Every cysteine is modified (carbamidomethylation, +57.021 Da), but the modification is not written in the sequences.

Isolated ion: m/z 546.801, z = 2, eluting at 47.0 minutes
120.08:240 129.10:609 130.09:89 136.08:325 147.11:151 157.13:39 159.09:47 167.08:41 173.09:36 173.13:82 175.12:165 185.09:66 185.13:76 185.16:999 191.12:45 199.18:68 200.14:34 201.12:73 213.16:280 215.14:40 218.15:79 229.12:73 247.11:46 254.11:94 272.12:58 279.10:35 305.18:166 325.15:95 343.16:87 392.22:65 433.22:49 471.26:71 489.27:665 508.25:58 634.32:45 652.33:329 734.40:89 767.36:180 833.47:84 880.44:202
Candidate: VIIDYPSSAK (high, 99%)
PTMs: none | Elemental formula: C50H81N11O16 | Cleavages seen: 7 of 9 | Precursor neutral mass: 1091.587 Da
Identified fragments: y_1-H2O (129.10), y_1-NH3 (130.09), imm Y (136.08), y_1 (147.11), internal PS-H2O (167.08), internal PS (185.09), a_2 (185.16), y_2-H2O (200.14), y_2-NH3 (201.12), b_2 (213.16), y_2 (218.15), internal ID (229.12), internal PSS-H2O (254.11), internal PSS (272.12), internal DY (279.10), y_3 (305.18), internal PSSA (343.16), y_5-H2O (471.26), y_5 (489.27), y_6-H2O (634.32), y_6 (652.33), y_7 (767.36), y_8 (880.44)

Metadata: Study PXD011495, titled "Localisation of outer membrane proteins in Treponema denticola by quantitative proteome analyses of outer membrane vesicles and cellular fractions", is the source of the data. Source organism: Treponema denticola ATCC 35405. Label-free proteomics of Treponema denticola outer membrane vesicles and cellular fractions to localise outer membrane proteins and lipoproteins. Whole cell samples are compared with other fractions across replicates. Sample details: strain: ATCC 35405. The proteins underwent trypsin digestion. Tandem mass spectra were obtained on Q Exactive.